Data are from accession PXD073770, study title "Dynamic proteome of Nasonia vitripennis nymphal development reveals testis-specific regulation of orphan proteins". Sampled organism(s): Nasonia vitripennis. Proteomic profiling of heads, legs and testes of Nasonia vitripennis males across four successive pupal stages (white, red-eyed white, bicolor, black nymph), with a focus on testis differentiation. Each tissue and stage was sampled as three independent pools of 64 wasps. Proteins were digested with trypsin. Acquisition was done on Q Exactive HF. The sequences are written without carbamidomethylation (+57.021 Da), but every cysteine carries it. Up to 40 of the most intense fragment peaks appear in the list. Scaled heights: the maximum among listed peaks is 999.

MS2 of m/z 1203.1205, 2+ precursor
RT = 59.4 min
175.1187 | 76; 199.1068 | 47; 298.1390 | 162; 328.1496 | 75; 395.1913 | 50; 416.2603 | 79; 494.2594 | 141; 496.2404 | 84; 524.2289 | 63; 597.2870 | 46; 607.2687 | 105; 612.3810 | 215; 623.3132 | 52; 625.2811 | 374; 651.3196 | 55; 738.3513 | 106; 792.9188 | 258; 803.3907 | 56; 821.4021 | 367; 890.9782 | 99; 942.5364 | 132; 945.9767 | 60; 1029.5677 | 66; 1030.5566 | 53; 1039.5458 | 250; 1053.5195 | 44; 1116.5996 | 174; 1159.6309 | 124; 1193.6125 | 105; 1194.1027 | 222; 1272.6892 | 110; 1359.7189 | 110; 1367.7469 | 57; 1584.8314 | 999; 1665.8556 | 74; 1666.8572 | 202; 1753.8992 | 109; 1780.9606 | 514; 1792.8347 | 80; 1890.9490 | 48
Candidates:
- TPEPAEPVPQSGVSSPTSAAVAGLR 99%
Precursor error: +1.3 ppm; Matched intensity: 76%; Bond coverage: 12 of 24; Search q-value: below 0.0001; Neutral mass: 2404.226 Da
Peak identities: 1584.8314 [y17], 1780.9606 [y19], 625.2811 [b6], 821.4021 [b8], 792.9188 [y17++], 1039.5458 [y22++], 1194.1027 [precursor-H2O++], 1116.5996 [y12], 298.1390 [internal EPA], 494.2594 [internal PAEPV], 942.5364 [y10], 1272.6892 [y14], 1359.7189 [y15], 607.2687 [b6-H2O], 890.9782 [y19++], 496.2404 [b5], 416.2603 [y4], 175.1187 [y1], 328.1496 [b3], 1029.5677 [y11], 803.3907 [b8-H2O], 395.1913 [internal PEPA], 199.1068 [b2], 597.2870 [a6]